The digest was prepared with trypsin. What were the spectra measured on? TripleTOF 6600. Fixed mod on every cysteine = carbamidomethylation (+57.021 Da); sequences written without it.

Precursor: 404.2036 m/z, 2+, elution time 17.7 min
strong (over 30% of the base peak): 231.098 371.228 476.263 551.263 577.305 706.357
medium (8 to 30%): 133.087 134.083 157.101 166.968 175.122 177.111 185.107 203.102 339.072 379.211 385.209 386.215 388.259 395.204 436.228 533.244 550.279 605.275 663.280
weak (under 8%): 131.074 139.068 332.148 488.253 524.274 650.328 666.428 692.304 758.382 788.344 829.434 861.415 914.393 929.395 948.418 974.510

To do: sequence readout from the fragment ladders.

The precursor has m/z 404.2036 and charge 2+, which gives a neutral mass of 806.393 Da.

From the C-terminus, the y series, with water plus one proton (19.018) as its origin:
y1 175.122: +156.104 = R
y3 379.211: +204.089 = a gap that may be F + G (this step gives no order)
y4 476.263: +97.052 = P
y5 577.305: +101.042 = T
y6 706.357: +129.052 = E
From: last y ion; to: whole peptide (MH+); difference: 101.04 = T

b ions, from the N-terminus, starting at a proton (1.007):
b2 231.098: +230.091 = a gap that may be E + T, or M + V (this step gives no order)
b3 332.148: +101.050 = T

The steps fix TETP<gap 204.089>R, where a mass stands for residues that they leave open.

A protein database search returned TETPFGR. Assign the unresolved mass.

204.089: FG, 204.090 by calculation
Peptide mass: 806.392 Da (calculated).

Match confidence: 99%
Annotation: 175.12 is y1 | 203.10 is a2 | 231.10 is b2 | 332.15 is b3 | 379.21 is y3 | 395.20 is precursor-H2O 2+ | 476.26 is y4 | 577.31 is y5 | 706.36 is y6